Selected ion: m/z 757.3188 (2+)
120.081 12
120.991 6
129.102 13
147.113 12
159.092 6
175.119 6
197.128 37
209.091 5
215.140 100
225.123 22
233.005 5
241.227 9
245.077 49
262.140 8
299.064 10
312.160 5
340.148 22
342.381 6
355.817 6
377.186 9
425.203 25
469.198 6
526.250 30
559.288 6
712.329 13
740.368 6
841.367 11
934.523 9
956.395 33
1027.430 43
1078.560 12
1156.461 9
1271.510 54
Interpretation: EIDEADEWTYDK - confident
Mods: none
Theoretical neutral mass: 1512.6256 Da
Precursor mass error: -1.7 ppm
Intensity explained: 75%
Backbone bonds with an ion: 10 of 11
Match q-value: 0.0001
Protein match: GST C-terminal domain-containing protein (BJF96_g2439, A0A2J8DIH4)
Location: 186-197
Organism: Verticillium dahliae
Matched peaks:
y(1)-H2O: 129.102
y(1): 147.113
immonium W: 159.092
a(2): 215.140
b(2)-H2O: 225.123
int DE: 245.077
y(2): 262.140
b(3)-H2O: 340.148
y(3): 425.203
b(4)-H2O: 469.198
y(4): 526.250
y(5): 712.329
y(6): 841.367
y(7): 956.395
y(8): 1027.430
y(9): 1156.461
y(10): 1271.510

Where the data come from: Organism of origin: Verticillium dahliae JR2. The sample: strain: JR2; material: mycelium; medium: potato dextrose medium; time: 72 h growth; extract: GFP-Trap affinity pull-down. The proteins had been digested by trypsin. MS instrument: Q Exactive HF. The peak lists were processed by MaxQuant, which moves fragments of known charge to their 1+ m/z.